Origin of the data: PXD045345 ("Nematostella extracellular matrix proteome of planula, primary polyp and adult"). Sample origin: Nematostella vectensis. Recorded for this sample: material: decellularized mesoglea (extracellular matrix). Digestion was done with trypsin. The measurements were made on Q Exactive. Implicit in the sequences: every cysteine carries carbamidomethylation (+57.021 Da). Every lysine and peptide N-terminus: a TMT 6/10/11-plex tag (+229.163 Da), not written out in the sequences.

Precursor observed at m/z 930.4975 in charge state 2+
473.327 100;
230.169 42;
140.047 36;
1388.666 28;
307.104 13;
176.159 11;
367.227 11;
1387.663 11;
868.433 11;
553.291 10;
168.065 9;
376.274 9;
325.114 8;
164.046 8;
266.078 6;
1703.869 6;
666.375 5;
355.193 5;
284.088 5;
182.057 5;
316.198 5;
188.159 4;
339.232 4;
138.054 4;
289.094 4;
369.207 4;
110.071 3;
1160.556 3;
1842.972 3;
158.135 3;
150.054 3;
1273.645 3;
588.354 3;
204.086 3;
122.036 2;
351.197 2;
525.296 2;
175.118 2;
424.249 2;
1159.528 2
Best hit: HGELSDGSFIDPK
Certainty: 99%
Could also be: none
Elemental formula: C77[13C]8H132N18[15N]2O26; Theoretical neutral mass: 1858.9831 Da; Precursor error: -1.4 ppm; Explained intensity: 53%; Bonds covered: 8 of 12; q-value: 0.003; Precursor neutral mass: 1858.980 Da
Peak labels: 110.07: H immonium, 230.17: tag ion, 339.23: a1, 367.23: b1, 376.27: y1, 424.25: b2, 473.33: y2, 525.30: a3, 553.29: b3, 588.35: y3, 666.38: b4, 868.43: b6, 1387.66: b11